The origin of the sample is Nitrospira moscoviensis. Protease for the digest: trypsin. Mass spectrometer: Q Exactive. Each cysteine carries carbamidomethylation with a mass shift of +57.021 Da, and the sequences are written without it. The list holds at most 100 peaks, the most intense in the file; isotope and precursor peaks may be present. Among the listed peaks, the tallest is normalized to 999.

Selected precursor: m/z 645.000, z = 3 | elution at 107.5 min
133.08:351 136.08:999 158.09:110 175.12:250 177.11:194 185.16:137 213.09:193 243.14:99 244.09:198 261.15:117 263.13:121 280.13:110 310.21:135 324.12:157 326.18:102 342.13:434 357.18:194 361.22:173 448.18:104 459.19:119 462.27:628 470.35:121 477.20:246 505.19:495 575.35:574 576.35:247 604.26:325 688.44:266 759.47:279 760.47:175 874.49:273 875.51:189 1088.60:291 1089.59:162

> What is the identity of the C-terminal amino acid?
Arginine [R].

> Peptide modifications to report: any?
Reportable modification: yes; cyclisation to pyroglutamate on the N-terminus.

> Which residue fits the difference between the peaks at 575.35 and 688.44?
The separation is 113.09, consistent with leucine or isoleucine (L/I) at residue mass 113.08.

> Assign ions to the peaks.
175.12 (y1 +R), 361.22 (y3 +SV), 462.27 (y4 +T), 575.35 (y5 +L), 688.44 (y6 +L), 759.47 (y7 +A), 874.49 (y8 +D), 1088.60 (y10 +DV), 213.09 (b2 +[-17.0265]-QT), 342.13 (b3 +E), 505.19 (b4 +Y), 604.26 (b5 +V), 158.09 (y1-NH3), 324.12 (b3-H2O), 477.20 (a4), 244.09 (int. QD), 357.18 (int. LQD), 136.08 (Imm-Y), 576.35 (y5 isotope), 760.47 (y7 isotope), 1089.59 (y10 isotope)

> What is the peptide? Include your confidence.
1) [-17.0265]-QTEYVLQDVDALLTSVR	confident, 99%

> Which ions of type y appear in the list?
y1, y3, y4, y5, y6, y7, y8 and y10.